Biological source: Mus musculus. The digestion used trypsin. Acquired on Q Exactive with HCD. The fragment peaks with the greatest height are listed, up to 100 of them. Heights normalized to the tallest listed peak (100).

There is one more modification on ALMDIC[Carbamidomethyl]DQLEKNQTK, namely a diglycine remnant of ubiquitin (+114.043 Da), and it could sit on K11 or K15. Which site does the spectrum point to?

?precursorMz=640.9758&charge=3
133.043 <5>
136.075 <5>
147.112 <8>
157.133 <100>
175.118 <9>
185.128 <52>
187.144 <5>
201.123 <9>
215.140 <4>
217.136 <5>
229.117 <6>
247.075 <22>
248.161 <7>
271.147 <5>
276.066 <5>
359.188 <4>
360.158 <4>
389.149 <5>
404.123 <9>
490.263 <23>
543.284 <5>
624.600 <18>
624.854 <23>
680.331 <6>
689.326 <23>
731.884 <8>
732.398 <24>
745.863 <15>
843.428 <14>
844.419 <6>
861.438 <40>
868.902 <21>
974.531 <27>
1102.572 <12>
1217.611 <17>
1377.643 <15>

For y(1) at 147.112 and y(2) at 248.161, K11 gives a match and placement on K15 gives none. With the modification at K11, the peptide reads ALMDIC[Carbamidomethyl]DQLEK[GG]NQTK.

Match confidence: 0.99
Peak labels:
- 133.043: Imm-C(cam)
- 147.112: y(1)
- 157.133: a(2)
- 185.128: b(2)
- 201.123: internal DI-28
- 229.117: internal DI
- 247.075: internal MD
- 248.161: y(2)
- 276.066: internal C[Carbamidomethyl]D
- 359.188: y(3)-17
- 360.158: internal LMD
- 389.149: internal DIC[Carbamidomethyl]
- 404.123: internal C[Carbamidomethyl]DQ
- 490.263: y(4)
- 543.284: y(8)-17^2
- 680.331: y(10)-18^2
- 689.326: y(10)^2
- 732.398: y(5)
- 745.863: y(11)^2
- 843.428: y(6)-18
- 844.419: y(6)-17
- 861.438: y(6)
- 868.902: y(13)^2
- 974.531: y(7)
- 1102.572: y(8)
- 1217.611: y(9)
- 1377.643: y(10)